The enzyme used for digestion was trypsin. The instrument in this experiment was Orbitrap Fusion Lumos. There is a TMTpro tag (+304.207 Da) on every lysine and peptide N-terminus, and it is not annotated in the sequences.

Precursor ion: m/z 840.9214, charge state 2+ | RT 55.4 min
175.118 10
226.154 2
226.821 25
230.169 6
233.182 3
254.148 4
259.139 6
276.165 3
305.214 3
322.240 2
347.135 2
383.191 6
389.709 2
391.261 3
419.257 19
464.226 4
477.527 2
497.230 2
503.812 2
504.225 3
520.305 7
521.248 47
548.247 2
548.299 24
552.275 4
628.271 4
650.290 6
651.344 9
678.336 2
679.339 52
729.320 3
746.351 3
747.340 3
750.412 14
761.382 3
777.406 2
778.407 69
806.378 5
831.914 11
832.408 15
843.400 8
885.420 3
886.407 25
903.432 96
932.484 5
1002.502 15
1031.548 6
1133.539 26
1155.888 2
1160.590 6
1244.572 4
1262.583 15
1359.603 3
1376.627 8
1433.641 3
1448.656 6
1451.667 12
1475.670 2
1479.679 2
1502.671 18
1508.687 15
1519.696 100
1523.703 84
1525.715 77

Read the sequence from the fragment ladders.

Converting the precursor at m/z 840.9214 (2+) to neutral mass gives 1679.828 Da.

y series, read from the C-terminus, beginning at water plus a proton (19.018):
y1 175.118: +156.100 = R
y2 276.165: +101.047 = T
y4 464.226: +188.061 = a gap that may be G + M, or S + T (this step gives no order)
y5 521.248: +57.022 = G
y6 650.290: +129.042 = E
y 806.378: +156.088 = a gap that may be R, or G + V (this step gives no order)
y 903.432: +97.054 = P
y 1002.502: +99.070 = V
y 1133.539: +131.037 = M
y 1262.583: +129.044 = E
From the final y ion to the whole peptide (MH+): 418.25 = N with the terminal +304.21

We read the b series from the N-terminus, starting from a proton (1.007):
b1 419.257: +418.250 = N with the terminal +304.21
b2 548.299: +129.042 = E
b3 679.339: +131.040 = M
b4 778.407: +99.068 = V
b6 932.484: +154.077 = a gap that may be G + P (this step gives no order)
b7 1031.548: +99.064 = V
b8 1160.590: +129.042 = E

b 932.484 plus y 806.378 differs from the neutral mass plus two protons by 57.02 = G

From these steps alone: NEMVPGVEG<188.061>TR.

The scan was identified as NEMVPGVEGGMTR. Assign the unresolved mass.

Gap 188.061 -> GM (188.062)
Whole peptide: calculated 1679.830 Da, measured 1679.828.

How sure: firm, 99%
Assigned peaks: 175.118 [y1]; 254.148 [VPG internal]; 259.139 [y2-NH3]; 276.165 [y2]; 305.214 [intact tag]; 347.135 [GGMT internal]; 383.191 [PGVE internal]; 391.261 [a1]; 419.257 [b1]; 464.226 [y4]; 497.230 [PGVEGG internal]; 504.225 [y5-NH3]; 520.305 [a2]; 521.248 [y5]; 548.299 [b2]; 650.290 [y6]; 651.344 [a3]; 679.339 [b3]; 750.412 [a4]; 761.382 [b4-NH3]; 778.407 [b4]; 806.378 [y8]; 831.914 [p-H2O(2+)]; 832.408 [p-NH3(2+)]; 885.420 [y9-H2O]; 886.407 [y9-NH3]; 903.432 [y9]; 932.484 [b6]; 1002.502 [y10]; 1031.548 [b7]; 1133.539 [y11]; 1160.590 [b8]; 1244.572 [y12-H2O]; 1262.583 [y12]